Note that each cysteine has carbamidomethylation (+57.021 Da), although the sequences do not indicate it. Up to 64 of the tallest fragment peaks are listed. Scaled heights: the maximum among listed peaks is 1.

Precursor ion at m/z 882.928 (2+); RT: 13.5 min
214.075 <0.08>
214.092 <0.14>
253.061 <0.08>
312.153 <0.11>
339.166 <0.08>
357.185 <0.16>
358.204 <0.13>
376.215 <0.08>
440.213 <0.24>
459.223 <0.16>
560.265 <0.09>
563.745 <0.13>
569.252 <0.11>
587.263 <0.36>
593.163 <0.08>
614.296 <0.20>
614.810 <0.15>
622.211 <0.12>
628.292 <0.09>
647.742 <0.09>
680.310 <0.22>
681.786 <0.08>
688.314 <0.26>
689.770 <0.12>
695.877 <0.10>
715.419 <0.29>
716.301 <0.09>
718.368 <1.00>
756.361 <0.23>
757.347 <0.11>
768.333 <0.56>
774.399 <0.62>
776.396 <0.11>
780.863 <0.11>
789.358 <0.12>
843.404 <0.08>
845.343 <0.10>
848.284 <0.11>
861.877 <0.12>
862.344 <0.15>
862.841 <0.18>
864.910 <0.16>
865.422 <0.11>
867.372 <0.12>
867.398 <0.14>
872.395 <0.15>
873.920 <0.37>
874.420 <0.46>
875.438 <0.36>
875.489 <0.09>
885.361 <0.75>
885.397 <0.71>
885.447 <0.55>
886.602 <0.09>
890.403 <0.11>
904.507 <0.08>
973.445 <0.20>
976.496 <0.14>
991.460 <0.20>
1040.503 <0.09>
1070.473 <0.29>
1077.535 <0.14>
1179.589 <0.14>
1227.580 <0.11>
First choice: PASTTETTTTPAETAASK
Reliability: 90%
PTMs: none; Formula: C72H121N19O32; Theoretical neutral mass: 1763.8425 Da; Share of listed intensity explained: 34%; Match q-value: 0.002
Explained peaks:
214.075 <0.08> (unassigned)
214.092 <0.14> (unassigned)
253.061 <0.08> (unassigned)
312.153 <0.11> (unassigned)
339.166 <0.08> (b4-H2O)
357.185 <0.16> (unassigned)
358.204 <0.13> (y4-H2O)
376.215 <0.08> (y4)
440.213 <0.24> (b5-H2O)
459.223 <0.16> (unassigned)
560.265 <0.09> (unassigned)
563.745 <0.13> (unassigned)
569.252 <0.11> (b6-H2O)
587.263 <0.36> (b6)
593.163 <0.08> (unassigned)
614.296 <0.20> (unassigned)
614.810 <0.15> (unassigned)
622.211 <0.12> (unassigned)
628.292 <0.09> (unassigned)
647.742 <0.09> (unassigned)
680.310 <0.22> (unassigned)
681.786 <0.08> (unassigned)
688.314 <0.26> (b7)
689.770 <0.12> (unassigned)
695.877 <0.10> (unassigned)
715.419 <0.29> (unassigned)
716.301 <0.09> (unassigned)
718.368 <1.00> (unassigned)
756.361 <0.23> (unassigned)
757.347 <0.11> (unassigned)
768.333 <0.56> (unassigned)
774.399 <0.62> (y8)
776.396 <0.11> (unassigned)
780.863 <0.11> (unassigned)
789.358 <0.12> (b8)
843.404 <0.08> (unassigned)
845.343 <0.10> (unassigned)
848.284 <0.11> (unassigned)
861.877 <0.12> (unassigned)
862.344 <0.15> (unassigned)
862.841 <0.18> (unassigned)
864.910 <0.16> (unassigned)
865.422 <0.11> (unassigned)
867.372 <0.12> (unassigned)
867.398 <0.14> (unassigned)
872.395 <0.15> (b9-H2O)
873.920 <0.37> (p-H2O^2)
874.420 <0.46> (p-NH3^2)
875.438 <0.36> (y9)
875.489 <0.09> (unassigned)
885.361 <0.75> (unassigned)
885.397 <0.71> (unassigned)
885.447 <0.55> (unassigned)
886.602 <0.09> (unassigned)
890.403 <0.11> (b9)
904.507 <0.08> (unassigned)
973.445 <0.20> (b10-H2O)
976.496 <0.14> (y10)
991.460 <0.20> (b10)
1040.503 <0.09> (unassigned)
1070.473 <0.29> (b11-H2O)
1077.535 <0.14> (y11)
1179.589 <0.14> (unassigned)
1227.580 <0.11> (unassigned)

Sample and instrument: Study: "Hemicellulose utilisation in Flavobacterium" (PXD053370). The sample was prepared from Flavobacterium sp. F52. Sample conditions: strain: DSM2064 (UW101); material: whole cells; medium: minimal A medium with xyloglucan. The protease used was trypsin. Instrument for these spectra: Orbitrap Fusion.